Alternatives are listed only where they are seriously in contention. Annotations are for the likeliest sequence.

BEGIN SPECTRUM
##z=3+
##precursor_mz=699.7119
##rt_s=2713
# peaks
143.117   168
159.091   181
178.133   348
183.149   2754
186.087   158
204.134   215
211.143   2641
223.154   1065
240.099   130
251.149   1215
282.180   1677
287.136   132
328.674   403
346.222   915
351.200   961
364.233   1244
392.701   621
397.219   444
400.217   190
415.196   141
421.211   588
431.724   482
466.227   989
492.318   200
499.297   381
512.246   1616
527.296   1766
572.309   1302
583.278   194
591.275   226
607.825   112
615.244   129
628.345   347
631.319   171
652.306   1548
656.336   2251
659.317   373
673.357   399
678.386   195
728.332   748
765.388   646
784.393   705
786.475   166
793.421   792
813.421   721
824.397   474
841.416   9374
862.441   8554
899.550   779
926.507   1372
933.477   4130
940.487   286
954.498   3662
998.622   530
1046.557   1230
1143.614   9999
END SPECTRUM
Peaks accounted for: 204.134 y2 +GK, 351.200 y3 +F, 466.227 y4 +D, 652.306 y5 +W, 765.388 y6 +L, 862.441 y7 +P, 431.724 y7²⁺, 933.477 y8 +A, 1046.557 y9 +L, 1143.614 y10 +P, 572.309 y10²⁺, 251.149 b2 +HI, 364.233 b3 +L, 527.296 b4 +Y, 656.336 b5 +E, 328.674 b5²⁺, 784.393 b6 +Q, 392.701 b6²⁺, 841.416 b7 +G, 421.211 b7²⁺, 954.498 b8 +I, 346.222 b3-H2O, 824.397 b7-NH3, 223.154 a2, 499.297 a4, 628.345 a5, 813.421 a7, 926.507 a8, 183.149 int IP-CO, 186.087 int QG, 211.143 int IP, 282.180 int PLA, 397.219 int PLW, 415.196 int LWD, 492.318 int PLAPL, 512.246 int PLWD, 659.317 int PLWDF, 159.091 immonium W
Peptide matches: {"HILYEQGIPLAPLWDFGK": "99%"}
Elemental formula: C102H149N23O25; Intensity explained: 92%; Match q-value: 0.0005; Observed mass: 2096.114 Da; Peptide ends: one end was not made by the enzyme

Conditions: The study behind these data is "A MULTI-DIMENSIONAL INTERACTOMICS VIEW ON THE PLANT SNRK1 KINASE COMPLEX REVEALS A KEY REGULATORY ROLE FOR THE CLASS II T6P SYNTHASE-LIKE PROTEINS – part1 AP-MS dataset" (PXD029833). Species sampled: Arabidopsis thaliana. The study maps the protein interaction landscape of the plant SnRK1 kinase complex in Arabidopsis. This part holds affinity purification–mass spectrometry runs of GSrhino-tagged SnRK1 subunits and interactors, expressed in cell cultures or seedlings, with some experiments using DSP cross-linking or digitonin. The peptides result from digestion with trypsin.